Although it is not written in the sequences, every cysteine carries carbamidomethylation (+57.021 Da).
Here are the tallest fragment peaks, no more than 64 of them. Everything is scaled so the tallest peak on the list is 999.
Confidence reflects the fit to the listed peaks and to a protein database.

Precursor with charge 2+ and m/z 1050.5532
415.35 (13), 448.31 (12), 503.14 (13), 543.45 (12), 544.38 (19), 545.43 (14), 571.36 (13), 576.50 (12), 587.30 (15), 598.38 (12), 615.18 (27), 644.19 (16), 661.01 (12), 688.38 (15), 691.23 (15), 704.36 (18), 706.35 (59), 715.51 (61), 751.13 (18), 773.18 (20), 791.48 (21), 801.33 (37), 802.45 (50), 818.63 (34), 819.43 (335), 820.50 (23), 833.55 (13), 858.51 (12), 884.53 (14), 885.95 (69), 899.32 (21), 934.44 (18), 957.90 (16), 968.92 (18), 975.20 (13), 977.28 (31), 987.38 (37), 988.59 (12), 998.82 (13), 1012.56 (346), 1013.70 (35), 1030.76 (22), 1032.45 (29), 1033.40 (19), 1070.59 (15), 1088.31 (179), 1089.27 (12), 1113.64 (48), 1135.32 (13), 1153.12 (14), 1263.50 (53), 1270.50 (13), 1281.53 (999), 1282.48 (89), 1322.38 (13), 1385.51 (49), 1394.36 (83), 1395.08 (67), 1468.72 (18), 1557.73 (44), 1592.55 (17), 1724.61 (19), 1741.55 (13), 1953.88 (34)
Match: DWLQYLPATPEAPSTALVK, confident
Modifications: none; Precursor error: -1.0 ppm; Matched intensity: 76%; Backbone bonds with an ion: 7 of 18; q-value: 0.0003; Source protein: Zinc finger BED domain-containing protein RICESLEEPER 1 (Os05g0239150, B9FJG3); Protein positions: 700-718
Assigned peaks: 706.35 is b5+ | 715.51 is y7+ | 791.48 is a6+ | 801.33 is b6-H2O+ | 802.45 is b6-NH3+ | 819.43 is b6+ | 820.50 is b6+ iso1 | 899.32 is b7-NH3+ | 987.38 is b8+ | 1012.56 is y10+ | 1013.70 is y10+ iso1 | 1088.31 is b9+ | 1089.27 is b9+ iso1 | 1113.64 is y11+ | 1263.50 is y13-H2O+ | 1281.53 is y13+ | 1282.48 is y13+ iso1 | 1385.51 is b12+ | 1394.36 is y14+ | 1557.73 is y15+ | 1953.88 is b18+

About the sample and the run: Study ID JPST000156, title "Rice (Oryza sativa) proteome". The sample was sourced from Oryza sativa. Experimental condition: material: undifferentiated cultured cells; extract: tryptic digest. The enzyme used for digestion was trypsin. Measured on LTQ Orbitrap. The fragment scans are low resolution (about ±0.5 m/z).